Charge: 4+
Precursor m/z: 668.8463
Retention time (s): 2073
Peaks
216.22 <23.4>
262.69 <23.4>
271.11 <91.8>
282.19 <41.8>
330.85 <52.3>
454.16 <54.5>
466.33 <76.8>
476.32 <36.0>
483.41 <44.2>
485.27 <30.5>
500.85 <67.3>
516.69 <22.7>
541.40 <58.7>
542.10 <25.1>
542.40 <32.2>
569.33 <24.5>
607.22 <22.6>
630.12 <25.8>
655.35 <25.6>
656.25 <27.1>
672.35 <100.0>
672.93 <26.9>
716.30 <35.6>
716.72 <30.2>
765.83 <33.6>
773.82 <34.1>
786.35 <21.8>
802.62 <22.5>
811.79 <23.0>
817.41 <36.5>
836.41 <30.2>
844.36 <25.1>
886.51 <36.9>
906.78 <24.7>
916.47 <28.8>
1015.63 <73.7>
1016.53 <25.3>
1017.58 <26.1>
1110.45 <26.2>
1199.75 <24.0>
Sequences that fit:
* VRPLPPPEELLGDGSDGTADDPRIR (90%)
Modifications: none
Formula: C114H186N34O40
Theoretical neutral mass: 2671.3566 Da
Source protein: SAP domain-containing protein (CHLRE_15g635650v5, A0A0M5MUP5)
Location: 1521-1545
Measured neutral mass: 2671.356 Da
Residues whose order the peaks leave open: V1-L4, P7-E8, G12-D13, G14-D16, G17-D20, P22-R25
Annotation: 282.19 = b5(2+), 330.85 = b6(2+), 466.33 = b4, 500.85 = y9(2+), 541.40 = y4, 630.12 = y12(2+), 656.25 = y5, 716.30 = y14(2+), 886.51 = b8, 1015.63 = b9, 1016.53 = b9 M+1

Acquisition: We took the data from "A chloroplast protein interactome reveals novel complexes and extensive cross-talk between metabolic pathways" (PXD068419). Species sampled: Chlamydomonas reinhardtii. Conditions of this sample: material: cells; genotype: expressing Venus-3xFLAG-tagged chloroplast protein; treatment: anti-FLAG affinity purification; medium: TP medium, air bubbling, 150 umol photons m-2 s-1 light; extract: FLAG pull-down eluate, in-gel tryptic digest. The proteins had been digested by trypsin. MS/MS acquired on Orbitrap Fusion Lumos. The fragment scans are low resolution (about ±0.5 m/z).